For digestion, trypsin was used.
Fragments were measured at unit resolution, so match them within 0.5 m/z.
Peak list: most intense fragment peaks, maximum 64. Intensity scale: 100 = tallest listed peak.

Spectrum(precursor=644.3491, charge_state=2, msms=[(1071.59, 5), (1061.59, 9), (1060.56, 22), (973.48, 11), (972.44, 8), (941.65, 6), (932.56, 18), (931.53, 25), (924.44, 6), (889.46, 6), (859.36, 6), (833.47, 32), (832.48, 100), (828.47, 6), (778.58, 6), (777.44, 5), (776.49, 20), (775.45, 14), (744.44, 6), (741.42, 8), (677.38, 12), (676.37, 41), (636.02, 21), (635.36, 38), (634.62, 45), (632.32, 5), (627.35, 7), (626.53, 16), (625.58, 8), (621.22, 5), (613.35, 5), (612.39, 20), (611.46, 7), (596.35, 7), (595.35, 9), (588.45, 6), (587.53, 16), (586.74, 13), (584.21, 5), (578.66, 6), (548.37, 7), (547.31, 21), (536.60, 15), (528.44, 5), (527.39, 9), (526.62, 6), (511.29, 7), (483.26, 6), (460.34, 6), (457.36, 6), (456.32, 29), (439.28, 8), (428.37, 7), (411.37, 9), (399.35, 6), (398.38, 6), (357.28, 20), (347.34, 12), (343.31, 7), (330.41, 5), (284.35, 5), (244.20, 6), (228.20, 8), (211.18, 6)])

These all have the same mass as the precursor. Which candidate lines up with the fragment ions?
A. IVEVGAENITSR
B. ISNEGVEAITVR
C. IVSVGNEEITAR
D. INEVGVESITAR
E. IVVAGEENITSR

Candidate D: INEVGVESITAR.

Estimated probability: 99%
Marked peaks:
y3+	347.34
y4+	460.34
y5+	547.31
y6+	676.37
y7+	775.45
y8+	832.48
y9+	931.53
y10+	1060.56
b2+	228.20
b3+	357.28
b4+	456.32
b6+	612.39
b7+	741.42
b8+	828.47
b9+	941.65
b2-NH3+	211.18
b4-NH3+	439.28
b6-NH3+	595.35
b9-NH3+	924.44
a4+	428.37
parent-H2O++	635.36
b4+ 13C	457.36
y5+ 13C	548.37
b6+ 13C	613.35
y6+ 13C	677.38
y8+ 13C	833.47
y9+ 13C	932.56
y10+ 13C	1061.59